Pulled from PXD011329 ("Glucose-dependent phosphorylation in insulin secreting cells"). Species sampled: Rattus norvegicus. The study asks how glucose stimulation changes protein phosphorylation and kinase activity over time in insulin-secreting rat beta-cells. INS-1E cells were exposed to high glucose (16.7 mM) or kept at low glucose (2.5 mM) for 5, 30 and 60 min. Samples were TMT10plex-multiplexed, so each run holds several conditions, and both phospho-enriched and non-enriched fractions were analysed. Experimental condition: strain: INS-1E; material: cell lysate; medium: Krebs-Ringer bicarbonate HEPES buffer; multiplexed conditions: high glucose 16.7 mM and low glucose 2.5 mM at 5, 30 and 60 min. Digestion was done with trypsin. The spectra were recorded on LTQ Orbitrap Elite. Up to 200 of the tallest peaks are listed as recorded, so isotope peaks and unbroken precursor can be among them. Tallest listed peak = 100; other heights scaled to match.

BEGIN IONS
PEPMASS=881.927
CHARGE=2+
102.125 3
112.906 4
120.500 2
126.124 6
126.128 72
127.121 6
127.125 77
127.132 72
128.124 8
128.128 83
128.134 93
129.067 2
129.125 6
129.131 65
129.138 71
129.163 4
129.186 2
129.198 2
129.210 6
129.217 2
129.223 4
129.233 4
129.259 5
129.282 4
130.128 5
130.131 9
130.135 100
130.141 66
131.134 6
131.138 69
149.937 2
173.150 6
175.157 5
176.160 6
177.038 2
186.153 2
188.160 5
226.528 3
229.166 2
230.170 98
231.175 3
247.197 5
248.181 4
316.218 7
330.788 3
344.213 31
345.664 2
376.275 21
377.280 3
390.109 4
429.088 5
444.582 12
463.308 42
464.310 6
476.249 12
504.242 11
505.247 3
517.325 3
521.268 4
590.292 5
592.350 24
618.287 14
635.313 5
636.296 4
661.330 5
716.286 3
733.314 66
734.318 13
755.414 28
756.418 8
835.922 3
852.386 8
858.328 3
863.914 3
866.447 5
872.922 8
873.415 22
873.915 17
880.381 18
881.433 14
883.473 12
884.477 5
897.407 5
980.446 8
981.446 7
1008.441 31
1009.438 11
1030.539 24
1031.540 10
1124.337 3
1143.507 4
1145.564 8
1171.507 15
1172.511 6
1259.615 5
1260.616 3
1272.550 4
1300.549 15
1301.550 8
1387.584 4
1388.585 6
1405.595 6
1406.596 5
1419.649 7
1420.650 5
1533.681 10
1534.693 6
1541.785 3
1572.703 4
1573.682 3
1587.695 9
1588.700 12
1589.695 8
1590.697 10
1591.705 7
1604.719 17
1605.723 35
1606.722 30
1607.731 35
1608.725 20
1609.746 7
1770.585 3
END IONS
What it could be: {"(tmt)-NC(cam)NDFQYESK(tmt)": "firm"}
Mods: a TMT 6/10/11-plex tag on the N-terminus, carbamidomethylation on C2 and a TMT 6/10/11-plex tag on K10; Formula: C70[13C]8H117N17[15N]2O25S; Share of listed intensity explained: 77%; Backbone bonds with an ion: 8 of 9; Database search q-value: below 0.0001; Protein match: 14-3-3 protein eta (Ywhah, P68511); Taxon: Rattus norvegicus; Neutral mass: 1761.839 Da; Residues the ladder does not order: F5-Q6
Peaks accounted for: reporter ion = 126.124; reporter ion = 126.128; reporter ion = 127.121; reporter ion = 127.125; reporter ion = 127.132; reporter ion = 128.124; reporter ion = 128.128; reporter ion = 128.134; reporter ion = 129.125; reporter ion = 129.131; reporter ion = 129.138; reporter ion = 130.128; reporter ion = 130.131; reporter ion = 130.135; reporter ion = 130.141; reporter ion = 131.134; reporter ion = 131.138; tag ion = 230.170; tag ion M+1 = 231.175; a1 = 316.218; b1 = 344.213; y1 = 376.275; y1 M+1 = 377.280; C(cam)ND internal = 390.109; y2 = 463.308; y2 M+1 = 464.310; a2 = 476.249; b2 = 504.242; b2 M+1 = 505.247; a3 = 590.292; y3 = 592.350; b3 = 618.287; b4-NH3 = 716.286; b4 = 733.314; b4 M+1 = 734.318; y4 = 755.414; y4 M+1 = 756.418; y5-NH3 = 866.447; precursor-H2O^2 = 872.922; precursor-NH3^2 = 873.415; precursor-NH3^2 M+1 = 873.915; a6 = 980.446; a6 M+1 = 981.446; b6 = 1008.441; b6 M+1 = 1009.438; y6 = 1030.539; y6 M+1 = 1031.540; a7 = 1143.507; y7 = 1145.564; b7 = 1171.507; b7 M+1 = 1172.511; y8 = 1259.615; y8 M+1 = 1260.616; a8 = 1272.550; b8 = 1300.549; b8 M+1 = 1301.550; b9 = 1387.584; b9 M+1 = 1388.585; y9 = 1419.649; y9 M+1 = 1420.650